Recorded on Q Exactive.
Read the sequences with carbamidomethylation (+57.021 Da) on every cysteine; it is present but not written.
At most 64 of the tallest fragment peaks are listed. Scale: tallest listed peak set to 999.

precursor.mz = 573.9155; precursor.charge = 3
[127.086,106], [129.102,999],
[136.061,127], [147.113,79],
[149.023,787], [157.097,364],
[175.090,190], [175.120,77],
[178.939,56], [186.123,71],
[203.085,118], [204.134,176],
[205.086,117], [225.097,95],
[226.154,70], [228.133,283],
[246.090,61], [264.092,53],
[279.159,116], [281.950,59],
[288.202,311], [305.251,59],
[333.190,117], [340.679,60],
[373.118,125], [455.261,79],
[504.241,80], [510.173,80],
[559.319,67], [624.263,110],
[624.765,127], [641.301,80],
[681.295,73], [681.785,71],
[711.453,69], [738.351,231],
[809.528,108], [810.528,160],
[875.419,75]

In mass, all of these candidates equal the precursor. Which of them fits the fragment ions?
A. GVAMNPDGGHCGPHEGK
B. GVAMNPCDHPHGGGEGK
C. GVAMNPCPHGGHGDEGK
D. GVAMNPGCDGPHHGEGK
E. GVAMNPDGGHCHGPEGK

B.

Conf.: 99%
Assignments:
y(1) +K: 147.113
y(2) +G: 204.134
y(6): 504.241
y(7) +H: 641.301
y(8) +P: 738.351
y(9) +H: 875.419
y(12)(2+) +PCD: 624.263
y(13)(2+) +N: 681.295
b(2) +GV: 157.097
b(3) +A: 228.133
y(2)-H2O: 186.123
a(2): 129.102
int(AM-CO): 175.090
int(AM): 203.085
int(MN): 246.090
int(PCD): 373.118
int(PCDH): 510.173
y(12)(2+) isotope: 624.765